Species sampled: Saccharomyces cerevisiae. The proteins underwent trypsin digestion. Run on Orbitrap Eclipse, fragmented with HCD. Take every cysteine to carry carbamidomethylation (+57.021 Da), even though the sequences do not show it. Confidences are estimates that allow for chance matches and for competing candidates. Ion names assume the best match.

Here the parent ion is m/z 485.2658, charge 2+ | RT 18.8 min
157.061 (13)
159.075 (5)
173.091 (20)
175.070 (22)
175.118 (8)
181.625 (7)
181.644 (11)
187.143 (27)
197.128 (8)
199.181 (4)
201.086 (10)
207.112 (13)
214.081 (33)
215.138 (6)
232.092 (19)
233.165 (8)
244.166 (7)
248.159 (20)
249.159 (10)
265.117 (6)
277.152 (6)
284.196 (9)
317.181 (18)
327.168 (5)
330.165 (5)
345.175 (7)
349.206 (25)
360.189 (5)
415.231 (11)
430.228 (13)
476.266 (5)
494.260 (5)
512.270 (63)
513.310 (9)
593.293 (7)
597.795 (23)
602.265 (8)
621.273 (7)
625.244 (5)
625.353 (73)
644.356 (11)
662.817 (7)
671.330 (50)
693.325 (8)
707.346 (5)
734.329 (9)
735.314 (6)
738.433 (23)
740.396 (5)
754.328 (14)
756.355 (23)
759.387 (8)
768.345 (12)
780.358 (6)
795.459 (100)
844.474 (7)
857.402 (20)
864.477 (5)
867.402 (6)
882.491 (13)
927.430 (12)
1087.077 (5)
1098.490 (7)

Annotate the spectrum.
248.16 is y2, 349.21 is y3, 512.27 is y4, 625.35 is y5, 738.43 is y6, 795.46 is y7, 882.49 is y8, 175.07 is b2, 232.09 is b3, 345.18 is b4, 494.26 is y4-18, 864.48 is y8-18, 157.06 is b2-18, 214.08 is b3-18, 327.17 is b4-18, 317.18 is a4, 249.16 is int IY-28, 265.12 is int YT, 277.15 is int IY, 284.20 is int GLI

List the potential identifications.
SSGLIYTTK 99%

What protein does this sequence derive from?
Restriction of telomere capping protein 1 (RTC1, Q08281), residues 128 to 136.

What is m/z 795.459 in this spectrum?
mz=795.459; ion=y7; description=the last 7 residues (GLIYTTK), charge 1+